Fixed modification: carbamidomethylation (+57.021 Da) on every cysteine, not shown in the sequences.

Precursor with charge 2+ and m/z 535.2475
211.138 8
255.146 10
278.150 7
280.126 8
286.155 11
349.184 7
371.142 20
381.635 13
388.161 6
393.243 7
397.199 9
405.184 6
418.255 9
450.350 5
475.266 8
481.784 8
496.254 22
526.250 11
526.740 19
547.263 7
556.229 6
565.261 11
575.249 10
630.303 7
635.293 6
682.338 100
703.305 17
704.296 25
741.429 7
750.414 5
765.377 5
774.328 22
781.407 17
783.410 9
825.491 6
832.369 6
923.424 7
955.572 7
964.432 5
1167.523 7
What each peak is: [(278.150, "y2"), (286.155, "internal VW"), (349.184, "y3"), (371.142, "b3-NH3"), (388.161, "b3"), (496.254, "y4"), (526.250, "parent-H2O++"), (526.740, "parent-NH3++"), (556.229, "b4-H2O"), (682.338, "y5"), (703.305, "b5-H2O"), (704.296, "b5-NH3"), (774.328, "b6-H2O"), (781.407, "y6")]
Candidate: QCVWFAMK
Assignment confidence: high
Modified residues: only the fixed ones
Calculated monoisotopic mass: 1068.4885 Da
Intensity explained: 60%
Cleavages seen: 5 of 7
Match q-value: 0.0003
Source protein: Cystatin-8 (Cst8, P32766)
Protein positions: 47-54
Organism: Mus musculus
Precursor neutral mass: 1068.480 Da

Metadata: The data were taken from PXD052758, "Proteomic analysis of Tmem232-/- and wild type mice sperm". Material from Mus musculus was analysed. Sample conditions: material: sperm from caudal epididymis; time: 8 weeks old; multiplexed genotypes: Tmem232 knockout and wild type. The digest was prepared with trypsin. For these measurements the instrument was timsTOF Pro. These are deconvoluted peaks, so an ion of higher charge, the precursor included, can appear at its 1+ m/z.